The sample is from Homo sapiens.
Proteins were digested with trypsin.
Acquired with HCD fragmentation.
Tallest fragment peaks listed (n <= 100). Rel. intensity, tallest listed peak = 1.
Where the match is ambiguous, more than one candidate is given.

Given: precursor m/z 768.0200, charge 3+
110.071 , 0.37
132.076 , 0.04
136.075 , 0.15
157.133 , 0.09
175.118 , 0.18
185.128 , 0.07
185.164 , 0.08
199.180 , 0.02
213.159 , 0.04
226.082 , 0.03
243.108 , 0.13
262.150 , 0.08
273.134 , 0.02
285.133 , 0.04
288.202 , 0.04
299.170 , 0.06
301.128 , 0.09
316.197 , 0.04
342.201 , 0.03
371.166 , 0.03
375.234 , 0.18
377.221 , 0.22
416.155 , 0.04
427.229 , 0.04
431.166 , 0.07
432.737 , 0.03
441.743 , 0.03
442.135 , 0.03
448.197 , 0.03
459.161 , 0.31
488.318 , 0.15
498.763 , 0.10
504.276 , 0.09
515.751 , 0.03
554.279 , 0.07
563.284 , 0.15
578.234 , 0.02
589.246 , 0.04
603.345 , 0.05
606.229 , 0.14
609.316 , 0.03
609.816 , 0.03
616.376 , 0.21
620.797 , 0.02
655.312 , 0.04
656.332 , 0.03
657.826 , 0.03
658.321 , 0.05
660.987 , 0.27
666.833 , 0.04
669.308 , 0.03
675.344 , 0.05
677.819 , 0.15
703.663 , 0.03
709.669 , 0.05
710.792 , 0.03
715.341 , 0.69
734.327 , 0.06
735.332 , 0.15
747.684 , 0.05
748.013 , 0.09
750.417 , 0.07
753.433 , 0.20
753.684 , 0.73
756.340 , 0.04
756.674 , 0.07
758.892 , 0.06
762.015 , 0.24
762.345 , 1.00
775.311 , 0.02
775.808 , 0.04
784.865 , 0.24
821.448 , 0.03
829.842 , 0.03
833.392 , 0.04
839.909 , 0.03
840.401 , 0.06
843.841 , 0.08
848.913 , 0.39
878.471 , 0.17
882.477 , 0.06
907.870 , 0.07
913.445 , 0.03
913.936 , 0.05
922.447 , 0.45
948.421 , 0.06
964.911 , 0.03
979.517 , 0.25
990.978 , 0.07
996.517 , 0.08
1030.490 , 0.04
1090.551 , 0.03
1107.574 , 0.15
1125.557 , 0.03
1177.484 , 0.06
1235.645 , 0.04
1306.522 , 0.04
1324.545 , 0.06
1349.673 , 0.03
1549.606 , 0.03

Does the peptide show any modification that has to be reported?
Yes. Present: carbamylation on the N-terminus.

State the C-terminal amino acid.
Arginine, i.e. R.

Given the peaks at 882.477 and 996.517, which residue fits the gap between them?
Measured gap 114.040 versus residue mass 114.043: a match to asparagine (N).

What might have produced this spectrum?
[Carbamyl]-DYHFKVDNDENEHQLSLR
Confidence: 0.99

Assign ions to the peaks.
175.118 (y1), 288.202 (y2), 375.234 (y3), 488.318 (y4), 616.376 (y5), 753.433 (y6), 377.221 (y6^2), 882.477 (y7), 441.743 (y7^2), 996.517 (y8), 498.763 (y8^2), 1125.557 (y9), 563.284 (y9^2), 620.797 (y10^2), 677.819 (y11^2), 735.332 (y12^2), 784.865 (y13^2), 848.913 (y14^2), 922.447 (y15^2), 990.978 (y16^2), 660.987 (y16^3), 715.341 (y17^3), 459.161 (b3), 606.229 (b4), 734.327 (b5), 833.392 (b6), 948.421 (b7), 1177.484 (b9), 589.246 (b9^2), 1306.522 (b10), 710.792 (b11^2), 1549.606 (b12), 775.311 (b12^2), 843.841 (b13^2), 907.870 (b14^2), 432.737 (y7-H2O^2), 554.279 (y9-H2O^2), 669.308 (y11-NH3^2), 839.909 (y14-H2O^2), 840.401 (y14-NH3^2), 913.445 (y15-H2O^2), 913.936 (y15-NH3^2), 431.166 (a3), 578.234 (a4), 762.015 (parent-H2O^3), 762.345 (parent-NH3^3), 273.134 (internal YH-CO), 285.133 (internal HF), 301.128 (internal YH), 448.197 (internal YHF), 110.071 (immonium H), 136.075 (immonium Y), 775.808 (b12^2 iso1)